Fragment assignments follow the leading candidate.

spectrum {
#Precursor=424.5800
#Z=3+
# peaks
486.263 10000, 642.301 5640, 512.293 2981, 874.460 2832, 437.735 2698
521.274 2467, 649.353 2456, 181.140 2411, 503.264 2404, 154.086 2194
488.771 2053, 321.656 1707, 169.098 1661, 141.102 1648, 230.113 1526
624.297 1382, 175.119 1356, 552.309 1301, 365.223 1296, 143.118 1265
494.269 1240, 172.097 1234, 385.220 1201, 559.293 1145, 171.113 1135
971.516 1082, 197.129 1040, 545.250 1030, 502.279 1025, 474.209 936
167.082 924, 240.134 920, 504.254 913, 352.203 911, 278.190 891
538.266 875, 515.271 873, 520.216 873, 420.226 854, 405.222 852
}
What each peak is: 181.140 [y(1)], 278.190 [y(2)], 365.223 [y(3)], 512.293 [y(4)], 649.353 [y(5)], 874.460 [y(7)], 437.735 [y(7)(2+)], 971.516 [y(8)], 486.263 [y(8)(2+)], 488.771 [b(9)-H2O(2+)], 141.102 [int(PA-CO)], 169.098 [int(PA)]
Suggested sequence: K[Label:2H(4)]PAPPQHFSPR[Label:13C(6)]
Match probability: 99%
Calculated mass: 1270.7180 Da
Matched intensity: 45%
Bonds covered: 7 of 10
Protein: Ubiquitin carboxyl-terminal hydrolase 36 (USP36, Q9P275)
Residues: 538-548
Measured neutral mass: 1270.718 Da
Stretches of unproven order: K1-A3, P5-Q6

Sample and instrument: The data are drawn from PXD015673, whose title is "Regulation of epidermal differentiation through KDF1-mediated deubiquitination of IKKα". The sample originates from Homo sapiens. SILAC heavy (Lys-D4, Arg-13C6) vs light keratinocytes; 24 h calcium shift; RIPA lysis; mixed lysates; Ni-NTA and anti-HA tandem affinity purification; SDS-PAGE, trypsin digestion; LC-MS/MS on Q Exactive. These spectra were measured on Q Exactive.